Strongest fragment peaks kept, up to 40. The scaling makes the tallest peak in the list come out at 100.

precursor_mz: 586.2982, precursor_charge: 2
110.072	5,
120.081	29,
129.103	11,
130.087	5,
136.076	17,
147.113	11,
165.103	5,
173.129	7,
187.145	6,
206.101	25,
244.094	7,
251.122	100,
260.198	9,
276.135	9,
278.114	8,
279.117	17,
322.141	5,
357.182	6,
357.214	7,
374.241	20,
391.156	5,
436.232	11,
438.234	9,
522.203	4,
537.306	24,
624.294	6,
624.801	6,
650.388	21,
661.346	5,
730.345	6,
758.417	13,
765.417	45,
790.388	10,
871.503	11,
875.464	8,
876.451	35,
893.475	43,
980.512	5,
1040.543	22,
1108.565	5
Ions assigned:
| m/z | ion |
|---|---|
| 120.08 | imm. F |
| 129.10 | y1-H2O |
| 130.09 | y1-NH3 |
| 136.08 | imm. Y |
| 147.11 | y1 |
| 244.09 | int. QD |
| 251.12 | a2 |
| 260.20 | y2 |
| 276.14 | int. FQ |
| 278.11 | int. YN |
| 279.12 | b2 |
| 357.21 | y3-NH3 |
| 374.24 | y3 |
| 438.23 | y7-H2O^2 |
| 522.20 | b4 |
| 537.31 | y4 |
| 650.39 | y5 |
| 765.42 | y6 |
| 875.46 | y7-H2O |
| 876.45 | y7-NH3 |
| 893.48 | y7 |
| 1040.54 | y8 |
Candidates, best first:
- MFQDLYNLK | almost certain
Share of listed intensity explained: 77%; Bonds covered: 8 of 8; Source protein: Leucine-rich repeat and immunoglobulin-like domain-containing nogo receptor-interacting protein 1 (LINGO1, Q96FE5); Location: 162-170; Species: Homo sapiens; Measured neutral mass: 1170.582 Da; Residues the ladder does not order: none

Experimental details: Origin (species): Homo sapiens. Tandem mass spectra were obtained by HCD.